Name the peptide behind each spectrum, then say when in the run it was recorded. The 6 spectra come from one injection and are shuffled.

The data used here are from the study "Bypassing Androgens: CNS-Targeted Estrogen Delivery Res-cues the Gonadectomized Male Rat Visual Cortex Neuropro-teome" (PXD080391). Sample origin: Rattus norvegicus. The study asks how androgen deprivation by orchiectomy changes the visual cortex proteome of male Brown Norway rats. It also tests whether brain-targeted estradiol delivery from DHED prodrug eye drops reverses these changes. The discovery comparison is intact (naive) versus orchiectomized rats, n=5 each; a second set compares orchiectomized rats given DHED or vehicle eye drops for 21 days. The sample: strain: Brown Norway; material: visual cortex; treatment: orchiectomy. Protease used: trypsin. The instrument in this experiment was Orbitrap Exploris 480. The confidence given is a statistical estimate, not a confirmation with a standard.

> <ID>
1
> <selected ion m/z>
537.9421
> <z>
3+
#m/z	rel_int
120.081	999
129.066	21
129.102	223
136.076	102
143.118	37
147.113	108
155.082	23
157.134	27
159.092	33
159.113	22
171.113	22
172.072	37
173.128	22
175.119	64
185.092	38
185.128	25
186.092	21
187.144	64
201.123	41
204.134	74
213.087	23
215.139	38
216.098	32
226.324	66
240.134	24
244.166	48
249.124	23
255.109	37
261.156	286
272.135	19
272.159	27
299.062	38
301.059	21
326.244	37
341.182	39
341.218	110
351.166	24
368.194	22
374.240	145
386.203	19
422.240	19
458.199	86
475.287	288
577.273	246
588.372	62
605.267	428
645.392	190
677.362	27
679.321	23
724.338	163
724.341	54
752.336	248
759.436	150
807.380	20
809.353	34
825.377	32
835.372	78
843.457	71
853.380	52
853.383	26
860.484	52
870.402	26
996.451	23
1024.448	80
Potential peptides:
- DREGFFTNGLTLGGK, 99%
Marked peaks: Imm-F = 120.08 | b5+ = 605.27 | y5+ = 475.29 | y3+ = 261.16 | b6+ = 752.34 | a5+ = 577.27 | y1-H2O+ = 129.10 | y7+ = 645.39 | y8+ = 759.44 | y4+ = 374.24 | y1+ = 147.11 | b4+ = 458.20 | b9+ = 1024.45 | b7-H2O+ = 835.37 | y2+ = 204.13 | y9-NH3+ = 843.46 | int. LT-CO = 187.14 | y6+ = 588.37 | a6+ = 724.34 | y9+ = 860.48 | int. LT = 215.14 | int. GL-CO = 143.12 | int. NG = 172.07 | b2-NH3+ = 255.11 | int. TN = 216.10 | int. GLT = 272.16 | b7+ = 853.38 | a9+ = 996.45 | int. FT = 249.12 | int. GL = 171.11 | b2+ = 272.14 | int. TNGL = 386.20
Recorded at 66.1 min

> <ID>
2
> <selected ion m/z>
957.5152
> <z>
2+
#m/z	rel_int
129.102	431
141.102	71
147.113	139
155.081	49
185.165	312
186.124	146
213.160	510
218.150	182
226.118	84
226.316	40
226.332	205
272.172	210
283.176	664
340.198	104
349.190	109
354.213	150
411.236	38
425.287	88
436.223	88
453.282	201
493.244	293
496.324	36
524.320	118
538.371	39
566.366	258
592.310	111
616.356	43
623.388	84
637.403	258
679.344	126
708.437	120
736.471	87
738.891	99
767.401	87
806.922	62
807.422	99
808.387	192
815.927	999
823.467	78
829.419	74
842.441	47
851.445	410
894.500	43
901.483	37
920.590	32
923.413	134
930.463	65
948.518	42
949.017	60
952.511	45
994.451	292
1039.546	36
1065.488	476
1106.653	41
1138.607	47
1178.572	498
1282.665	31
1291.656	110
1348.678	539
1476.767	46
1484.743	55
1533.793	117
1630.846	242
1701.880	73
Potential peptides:
- IVAPGKGILAADESVGSMAK, 90%
Marked peaks: y17++ = 815.93 | int. PGK = 283.18 | y14+ = 1348.68 | b2+ = 213.16 | y12+ = 1178.57 | y11+ = 1065.49 | y1-H2O+ = 129.10 | y18++ = 851.45 | a2+ = 185.17 | y5+ = 493.24 | y10+ = 994.45 | b6+ = 566.37 | y17+ = 1630.85 | int. PGKGI = 453.28 | y8+ = 808.39 | y2+ = 218.15 | int. APGK = 354.21 | int. GK = 186.12 | y1+ = 147.11 | y9+ = 923.41 | y7+ = 679.34 | y16+ = 1533.79 | y6+ = 592.31 | y13+ = 1291.66 | y3+ = 349.19 | int. PGKG = 340.20 | y15++ = 738.89 | y17-H2O++ M+1 = 807.42 | y4+ = 436.22 | y16++ = 767.40 | b8+ = 736.47 | int. APG = 226.12 | b7+ = 623.39 | y18+ = 1701.88 | y17-H2O++ = 806.92 | p-NH3++ = 949.02 | int. PG = 155.08 | y18-H2O++ = 842.44 | y15+ = 1476.77 | p-H2O++ = 948.52 | b12+ = 1106.65 | a6+ = 538.37 | b10+ = 920.59
Recorded at 58.4 min

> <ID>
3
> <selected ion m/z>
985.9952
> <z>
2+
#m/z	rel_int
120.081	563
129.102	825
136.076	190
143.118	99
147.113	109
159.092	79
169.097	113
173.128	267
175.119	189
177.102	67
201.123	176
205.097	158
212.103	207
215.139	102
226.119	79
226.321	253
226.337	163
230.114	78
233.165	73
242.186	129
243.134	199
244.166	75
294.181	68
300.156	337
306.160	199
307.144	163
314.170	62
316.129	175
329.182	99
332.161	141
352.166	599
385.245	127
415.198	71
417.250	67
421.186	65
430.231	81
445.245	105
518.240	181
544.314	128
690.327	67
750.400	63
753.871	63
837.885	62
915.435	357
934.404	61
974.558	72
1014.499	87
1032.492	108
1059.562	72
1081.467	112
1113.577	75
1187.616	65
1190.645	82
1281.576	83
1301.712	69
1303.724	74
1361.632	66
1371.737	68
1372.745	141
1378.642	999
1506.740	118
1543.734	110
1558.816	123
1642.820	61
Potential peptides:
- GFFIKPTVFGNVQDDMR, 99%
Marked peaks: y12+ = 1378.64 | b3+ = 352.17 | Imm-F = 120.08 | y2+ = 306.16 | y1+ = 175.12 | b2+ = 205.10 | y13+ = 1506.74 | y9+ = 1081.47 | int. PTVF = 445.25 | b11-H2O+ = 1190.65 | a2+ = 177.10 | y3+ = 421.19 | y13++ = 753.87 | y8+ = 934.40
Recorded at 75.7 min

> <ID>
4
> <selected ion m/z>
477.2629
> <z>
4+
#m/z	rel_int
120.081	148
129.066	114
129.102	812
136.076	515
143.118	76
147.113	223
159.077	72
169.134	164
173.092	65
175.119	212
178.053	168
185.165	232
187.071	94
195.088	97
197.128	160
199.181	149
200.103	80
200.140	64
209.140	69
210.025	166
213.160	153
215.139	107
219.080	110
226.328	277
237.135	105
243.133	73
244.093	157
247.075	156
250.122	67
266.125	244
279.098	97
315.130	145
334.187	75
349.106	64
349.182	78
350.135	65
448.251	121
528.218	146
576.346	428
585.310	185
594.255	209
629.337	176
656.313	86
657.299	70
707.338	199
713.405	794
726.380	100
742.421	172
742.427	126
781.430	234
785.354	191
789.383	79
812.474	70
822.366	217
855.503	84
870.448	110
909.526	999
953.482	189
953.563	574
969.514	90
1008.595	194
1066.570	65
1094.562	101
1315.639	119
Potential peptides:
- AGHFDKEIVPVHVSSRK, 99%
Marked peaks: y8+ = 909.53 | y1-H2O+ = 129.10 | y6+ = 713.41 | y5+ = 576.35 | b3+ = 266.13 | y1+ = 147.11 | y9+ = 1008.60 | b7+ = 785.35 | Imm-F = 120.08 | b5+ = 528.22 | b2+ = 129.07 | b10+ = 1094.56 | b6+ = 656.31 | int. PVH = 334.19 | y7+ = 812.47 | a10+ = 1066.57
Recorded at 30.1 min

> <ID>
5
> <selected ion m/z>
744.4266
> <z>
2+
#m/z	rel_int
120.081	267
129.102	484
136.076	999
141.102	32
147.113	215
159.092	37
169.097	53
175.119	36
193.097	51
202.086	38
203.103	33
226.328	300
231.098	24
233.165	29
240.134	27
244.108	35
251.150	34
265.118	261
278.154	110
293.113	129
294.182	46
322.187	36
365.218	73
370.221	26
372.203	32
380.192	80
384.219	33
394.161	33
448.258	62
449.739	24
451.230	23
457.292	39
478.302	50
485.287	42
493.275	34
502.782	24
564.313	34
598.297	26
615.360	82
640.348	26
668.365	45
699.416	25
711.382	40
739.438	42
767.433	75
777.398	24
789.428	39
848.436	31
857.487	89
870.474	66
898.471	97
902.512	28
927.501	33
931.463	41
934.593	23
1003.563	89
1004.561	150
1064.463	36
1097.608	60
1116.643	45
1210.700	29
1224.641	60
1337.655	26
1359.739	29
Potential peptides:
- KGWLTINNIGIMK, 99%
Marked peaks: y1-H2O+ = 129.10 | y1+ = 147.11 | y2+ = 278.15 | y9+ = 1003.56 | y4+ = 448.26 | b10+ = 1097.61 | b2-NH3+ = 169.10 | y10+ = 1116.64 | b4+ = 485.29 | y7+ = 789.43 | a4+ = 457.29 | Imm-W = 159.09 | y9-H2O++ = 493.28 | b8+ = 927.50 | b3+ = 372.20 | y12+ = 1359.74 | b11+ = 1210.70 | y8+ = 902.51 | b6+ = 699.42
Likely also present: YETEKNNGAGYFLEHLAFK [z=3] - b2+ = 293.11 | y2+ = 294.18 | y3+ = 365.22 | b3+ = 394.16 | y4+ = 478.30 | y5+ = 615.36 | y7+ = 857.49 | y8+ = 1004.56 | b10+ = 1064.46 | y10+ = 1224.64
Recorded at 69.6 min

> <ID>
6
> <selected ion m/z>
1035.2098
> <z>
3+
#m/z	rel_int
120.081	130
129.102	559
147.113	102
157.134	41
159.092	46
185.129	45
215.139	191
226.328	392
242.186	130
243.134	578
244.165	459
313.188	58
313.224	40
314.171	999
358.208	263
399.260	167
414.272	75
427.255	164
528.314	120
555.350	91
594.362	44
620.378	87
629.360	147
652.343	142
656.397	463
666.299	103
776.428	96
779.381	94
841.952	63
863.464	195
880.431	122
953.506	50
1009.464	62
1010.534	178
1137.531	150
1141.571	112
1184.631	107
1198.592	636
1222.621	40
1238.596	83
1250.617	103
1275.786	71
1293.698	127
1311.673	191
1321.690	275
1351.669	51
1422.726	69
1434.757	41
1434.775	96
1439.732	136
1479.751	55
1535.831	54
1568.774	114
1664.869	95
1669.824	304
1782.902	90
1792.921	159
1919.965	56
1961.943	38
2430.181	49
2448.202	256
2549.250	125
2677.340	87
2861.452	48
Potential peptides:
- LEALKTPGTWSHITEQIGMFSFTGLNPK, 90%
Marked peaks: b3+ = 314.17 | y11+ = 1198.59 | b2+ = 243.13 | y1-H2O+ = 129.10 | b6+ = 656.40 | y2+ = 244.17 | y15+ = 1669.82 | b12+ = 1321.69 | y3+ = 358.21 | y22+ = 2448.20 | y8+ = 863.46 | a2+ = 215.14 | y12+ = 1311.67 | y9+ = 1010.53 | a4+ = 399.26 | b4+ = 427.26 | b16+ = 1792.92 | y6+ = 629.36 | b12-H2O++ = 652.34 | y13+ = 1439.73 | Imm-F = 120.08 | int. LK = 242.19 | a12+ = 1293.70 | y23+ = 2549.25 | y5+ = 528.31 | y14+ = 1568.77 | y10+ = 1141.57 | b11+ = 1184.63 | int. PGTWSH = 666.30 | y1+ = 147.11 | y7+ = 776.43 | b13+ = 1434.78 | b15+ = 1664.87 | b5+ = 555.35 | y16+ = 1782.90 | y24+ = 2677.34 | int. ALKT = 414.27 | y17+ = 1919.97 | b14+ = 1535.83 | b17++ = 953.51 | y22-H2O+ = 2430.18 | y26+ = 2861.45 | Imm-W = 159.09 | int. AL = 185.13 | int. AL-CO = 157.13 | int. ALK = 313.22
Recorded at 91.7 min